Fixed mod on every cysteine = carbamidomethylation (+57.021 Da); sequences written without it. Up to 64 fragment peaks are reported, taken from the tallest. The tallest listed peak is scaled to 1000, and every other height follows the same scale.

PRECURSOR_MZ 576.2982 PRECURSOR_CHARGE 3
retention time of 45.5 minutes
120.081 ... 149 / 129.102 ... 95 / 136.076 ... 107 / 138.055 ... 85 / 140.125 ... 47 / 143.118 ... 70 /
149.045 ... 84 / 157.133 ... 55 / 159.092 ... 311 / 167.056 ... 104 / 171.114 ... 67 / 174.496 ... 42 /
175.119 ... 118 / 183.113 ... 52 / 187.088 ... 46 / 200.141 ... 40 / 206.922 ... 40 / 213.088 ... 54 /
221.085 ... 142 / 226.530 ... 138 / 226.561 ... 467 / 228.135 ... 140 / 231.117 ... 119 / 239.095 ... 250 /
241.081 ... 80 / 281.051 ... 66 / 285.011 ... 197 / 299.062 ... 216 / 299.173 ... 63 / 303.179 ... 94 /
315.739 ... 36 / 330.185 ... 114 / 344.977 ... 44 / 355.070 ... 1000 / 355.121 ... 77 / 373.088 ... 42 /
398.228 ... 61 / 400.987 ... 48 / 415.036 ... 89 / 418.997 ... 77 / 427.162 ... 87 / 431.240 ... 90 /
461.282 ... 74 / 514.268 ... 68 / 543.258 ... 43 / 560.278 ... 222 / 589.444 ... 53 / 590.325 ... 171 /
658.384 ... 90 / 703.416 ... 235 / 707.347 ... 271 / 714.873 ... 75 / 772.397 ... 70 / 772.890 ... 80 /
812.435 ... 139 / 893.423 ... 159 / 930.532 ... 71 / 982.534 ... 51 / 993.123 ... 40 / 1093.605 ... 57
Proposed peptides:
1. LNAM[+15.9949]STYNILEASRK (good)
Chemical formula: C73H123N21O25S; Calculated monoisotopic mass: 1725.8720 Da; Explained intensity: 16%; From protein: NAD-binding protein (FOMPIDRAFT_50484, S8F9A1); Protein positions: 119-133; Precursor neutral mass: 1725.873 Da; Residues whose order the peaks leave open: L1-N2, M4-T6, N8-I9, A12-K15
Peak annotations:
| m/z | ion |
|---|---|
| 129.102 | y1-H2O |
| 136.076 | imm(Y) |
| 200.141 | a2 |
| 228.135 | b2 |
| 299.173 | b3 |
| 461.282 | y4 |
| 590.325 | y5 |
| 703.416 | y6 |
| 714.873 | y12^2 |
| 930.532 | y8 |
| 1093.605 | y9 |
Another precursor seems to contribute: EEWFEQGAR/2 at m/z 576.26, with y1 175.119, y3 303.179, y4 431.240, y5 560.278, y6 707.347

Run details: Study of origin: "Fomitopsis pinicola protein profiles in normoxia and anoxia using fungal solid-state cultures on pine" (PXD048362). The sample was prepared from Fomitopsis pinicola. Protease used: trypsin. MS used: Orbitrap Exploris 480.